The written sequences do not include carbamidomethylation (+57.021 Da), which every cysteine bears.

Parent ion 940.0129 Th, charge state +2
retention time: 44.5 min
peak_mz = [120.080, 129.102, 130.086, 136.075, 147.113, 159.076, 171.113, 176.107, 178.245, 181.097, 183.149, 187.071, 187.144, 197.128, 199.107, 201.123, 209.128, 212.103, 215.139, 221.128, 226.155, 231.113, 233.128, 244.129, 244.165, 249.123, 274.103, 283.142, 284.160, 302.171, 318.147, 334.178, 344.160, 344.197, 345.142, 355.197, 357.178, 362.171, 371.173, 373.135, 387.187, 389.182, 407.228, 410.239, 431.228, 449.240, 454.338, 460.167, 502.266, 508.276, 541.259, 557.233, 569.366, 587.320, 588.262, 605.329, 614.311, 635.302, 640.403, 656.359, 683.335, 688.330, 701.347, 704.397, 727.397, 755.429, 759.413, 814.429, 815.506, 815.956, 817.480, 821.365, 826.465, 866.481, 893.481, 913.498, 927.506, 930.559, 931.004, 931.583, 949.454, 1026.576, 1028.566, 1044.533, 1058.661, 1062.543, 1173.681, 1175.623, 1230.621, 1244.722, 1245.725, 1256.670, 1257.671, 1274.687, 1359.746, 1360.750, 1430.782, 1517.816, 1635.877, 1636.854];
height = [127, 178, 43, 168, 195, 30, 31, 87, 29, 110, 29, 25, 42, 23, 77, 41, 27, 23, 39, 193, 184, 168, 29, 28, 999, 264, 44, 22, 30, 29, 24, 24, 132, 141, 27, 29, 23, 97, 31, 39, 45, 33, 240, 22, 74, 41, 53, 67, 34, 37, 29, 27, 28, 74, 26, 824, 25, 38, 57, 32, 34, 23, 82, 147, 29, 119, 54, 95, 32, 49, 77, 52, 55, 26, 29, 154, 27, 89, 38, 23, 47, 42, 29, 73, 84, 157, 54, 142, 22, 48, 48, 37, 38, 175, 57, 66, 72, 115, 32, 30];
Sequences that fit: {"FTISADAN(+0.98)KLLVPTYPK": "99%"}
Modifications: deamidation on N8
Chemical formula: C88H139N19O26
Monoisotopic mass: 1878.0139 Da
Mass error: -1.4 ppm
Share of listed intensity explained: 81%
Cleavages seen: 16 of 16
Measured neutral mass: 1878.011 Da
Peak identities:
244.165 → y(2)
605.329 → y(5)
249.123 → b(2)
407.228 → y(3)
147.113 → y(1)
221.128 → a(2)
226.155 → y(2)-H2O
129.102 → y(1)-H2O
1274.687 → b(12)
231.113 → b(2)-H2O
136.075 → immonium Y
1062.543 → b(10)
704.397 → y(6)
1175.623 → b(11)
344.197 → b(3)-H2O
344.160 → internal PTY-H2O
120.080 → immonium F
1517.816 → y(14)
181.097 → internal PT-H2O
362.171 → internal PTY
930.559 → y(8)
1058.661 → y(9)
817.480 → y(7)
199.107 → internal PT
587.320 → y(5)-H2O
431.228 → b(4)-H2O
1044.533 → b(10)-H2O
1430.782 → y(13)
1360.750 → y(12)+i
1359.746 → y(12)
1173.681 → y(10)
759.413 → y(14)^2
454.338 → internal KLLV
821.365 → b(8)
815.956 → y(15)^2
1245.725 → y(11)+i
1244.722 → y(11)
949.454 → b(9)
387.187 → internal ISAD
274.103 → internal SAD
130.086 → y(1)-NH3
187.144 → internal TI-CO
201.123 → internal IS
449.240 → b(4)
215.139 → internal TI
373.135 → internal ADAN(+0.98)
635.302 → b(6)
931.004 → precursor-H2O^2
1257.671 → b(12)-NH3
508.276 → y(4)
502.266 → b(5)-H2O
171.113 → internal PT-CO
284.160 → internal TIS-H2O
159.076 → internal SA
302.171 → internal TIS
244.129 → internal N(+0.98)K
345.142 → internal SADA
866.481 → y(16)^2
187.071 → internal AD
197.128 → internal VP
688.330 → b(7)-H2O

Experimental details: Origin (species): Prevotella intermedia ATCC 25611 = DSM 20706. Experimental condition: strain: ATCC 25611; medium: brain-heart infusion and tryptic soy broth with hemin, vitamin K and cysteine; time: 24 h growth. Proteolysis: trypsin. The instrument was Orbitrap Fusion Lumos.